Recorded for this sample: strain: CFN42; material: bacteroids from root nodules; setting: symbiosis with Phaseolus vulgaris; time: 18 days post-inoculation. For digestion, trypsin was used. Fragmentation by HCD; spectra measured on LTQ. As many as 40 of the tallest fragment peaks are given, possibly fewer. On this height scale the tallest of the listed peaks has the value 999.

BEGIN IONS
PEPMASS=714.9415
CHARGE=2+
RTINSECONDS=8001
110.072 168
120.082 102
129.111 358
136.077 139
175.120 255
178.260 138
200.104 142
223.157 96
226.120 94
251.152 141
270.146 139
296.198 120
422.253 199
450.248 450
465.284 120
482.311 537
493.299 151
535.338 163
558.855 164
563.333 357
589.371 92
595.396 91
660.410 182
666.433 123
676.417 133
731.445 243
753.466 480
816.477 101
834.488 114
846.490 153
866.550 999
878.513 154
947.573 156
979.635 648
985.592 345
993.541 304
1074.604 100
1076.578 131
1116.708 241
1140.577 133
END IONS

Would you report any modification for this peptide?
Modifications to report: none.

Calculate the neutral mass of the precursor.
The neutral mass is 1427.868 Da, from (m/z − 1.00728) × 2.

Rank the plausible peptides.
AAGLHILSAIPPLR (confidence 99%)

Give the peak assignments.
866.550 → y8
979.635 → y9
482.311 → y4
753.466 → y7
450.248 → b5
563.333 → b6
175.120 → y1
422.253 → a5
110.072 → imm H
558.855 → y10(2+)
535.338 → a6
947.573 → b10
200.104 → b3
251.152 → internal LH
676.417 → b7
666.433 → y6
465.284 → y4-NH3
834.488 → b9
816.477 → b9-H2O
223.157 → internal LH-CO
595.396 → y5

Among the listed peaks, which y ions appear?
y1, y4, y5, y6, y7, y8, y9 and y10.

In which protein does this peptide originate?
Probable 2-octaprenyl-6-methoxyphenol hydroxylase protein (RHE_CH01962, Q2K8T8), residues 314 to 327.

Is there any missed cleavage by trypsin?
No, none.

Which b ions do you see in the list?
b3, b5, b6, b7, b9 and b10.